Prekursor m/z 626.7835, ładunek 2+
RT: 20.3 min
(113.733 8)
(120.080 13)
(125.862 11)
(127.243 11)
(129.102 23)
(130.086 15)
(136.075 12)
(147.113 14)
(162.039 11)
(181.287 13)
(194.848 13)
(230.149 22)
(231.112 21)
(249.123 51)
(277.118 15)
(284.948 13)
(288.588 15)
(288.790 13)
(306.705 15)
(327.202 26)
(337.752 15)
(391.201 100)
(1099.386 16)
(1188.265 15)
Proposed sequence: EFTNQNQPM[Oxidation]K (probable, 90%)
PTMs: oxidation on M9; Molecular formula: C52H81N15O19S; Bond coverage: 3 of 9; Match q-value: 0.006; Protein match: Uncharacterized protein (Fjoh_2063, A5FI69); Precursor neutral mass: 1251.552 Da
Peaks accounted for:
* 147.11 = y1
* 391.20 = y3
* 277.12 = b2
* 129.10 = y1-18
* 130.09 = y1-17
* 230.15 = y2-64
* 327.20 = y3-64
* 249.12 = a2
* 120.08 = immonium F

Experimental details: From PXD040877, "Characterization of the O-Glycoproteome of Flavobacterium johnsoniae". Species: Flavobacterium johnsoniae UW101. The protease used was trypsin. MS used: Orbitrap Fusion Lumos.